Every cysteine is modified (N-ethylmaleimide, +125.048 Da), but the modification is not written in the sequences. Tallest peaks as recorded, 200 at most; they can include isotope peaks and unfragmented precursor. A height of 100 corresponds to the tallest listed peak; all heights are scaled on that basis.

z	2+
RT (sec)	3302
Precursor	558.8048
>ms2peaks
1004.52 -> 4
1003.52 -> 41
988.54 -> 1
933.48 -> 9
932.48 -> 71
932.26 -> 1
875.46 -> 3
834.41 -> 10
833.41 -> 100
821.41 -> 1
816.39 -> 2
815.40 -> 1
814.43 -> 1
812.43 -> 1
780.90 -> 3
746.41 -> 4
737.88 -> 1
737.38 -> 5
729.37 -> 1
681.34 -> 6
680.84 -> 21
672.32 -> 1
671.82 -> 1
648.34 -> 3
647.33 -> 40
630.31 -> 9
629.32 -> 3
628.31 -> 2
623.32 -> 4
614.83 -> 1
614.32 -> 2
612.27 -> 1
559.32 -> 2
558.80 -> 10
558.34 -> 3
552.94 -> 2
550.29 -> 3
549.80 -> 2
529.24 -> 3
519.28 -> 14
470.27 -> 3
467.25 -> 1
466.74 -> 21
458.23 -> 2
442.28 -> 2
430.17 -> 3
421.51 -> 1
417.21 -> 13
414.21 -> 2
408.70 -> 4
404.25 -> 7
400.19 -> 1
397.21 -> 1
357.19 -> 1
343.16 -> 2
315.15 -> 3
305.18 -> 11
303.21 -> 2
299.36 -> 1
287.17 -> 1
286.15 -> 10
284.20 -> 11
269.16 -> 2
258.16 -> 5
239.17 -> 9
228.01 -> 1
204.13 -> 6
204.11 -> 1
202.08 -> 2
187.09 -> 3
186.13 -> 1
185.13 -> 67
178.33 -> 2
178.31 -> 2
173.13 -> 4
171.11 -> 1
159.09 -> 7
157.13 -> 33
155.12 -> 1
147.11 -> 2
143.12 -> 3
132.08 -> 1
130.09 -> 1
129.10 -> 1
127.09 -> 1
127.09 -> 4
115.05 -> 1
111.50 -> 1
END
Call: IAVWQDVTGK
Conf.: 99%
Modifications: none
Formula: C51H81N13O15
Calculated monoisotopic mass: 1115.5975 Da
Bond coverage: 9 of 9
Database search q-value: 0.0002
Measured neutral mass: 1115.595 Da
Cleavage: one end was not made by the enzyme
Fragment annotation:
833.41 y7
932.48 y8
185.13 b2
1003.52 y9
647.33 y6
157.13 a2
466.74 y8++
519.28 y5
417.21 y7++
284.20 b3
305.18 y3
286.15 int VW
558.80 p++
834.41 y7 iso1
630.31 y6-NH3
933.48 y8 iso1
159.09 imm W
404.25 y4
204.13 y2
258.16 int VW-CO
1004.52 y9 iso1
408.70 y7-NH3++
470.27 b4
629.32 y6-H2O
648.34 y6 iso1
550.29 p-NH3++
529.24 int VWQD
315.15 int WQ
143.12 int AV-CO
430.17 int WQD
549.80 p-H2O++
442.28 a4
147.11 y1
343.16 int QDV
816.39 y7-NH3
458.23 y8-NH3++
414.21 int VWQ
129.10 y1-H2O
815.40 y7-H2O
357.19 int AVW
467.25 y8++ iso1
130.09 y1-NH3
812.43 b7
287.17 y3-H2O
171.11 int AV

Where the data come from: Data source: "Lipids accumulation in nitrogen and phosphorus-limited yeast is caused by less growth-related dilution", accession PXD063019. The study's record names Yarrowia lipolytica and Rhodotorula toruloides. Experimental condition: strain: IFO0880; material: cells; method: label-free data-dependent acquisition, Orbitrap Fusion Lumos. Digested with trypsin. Frag. method: HCD.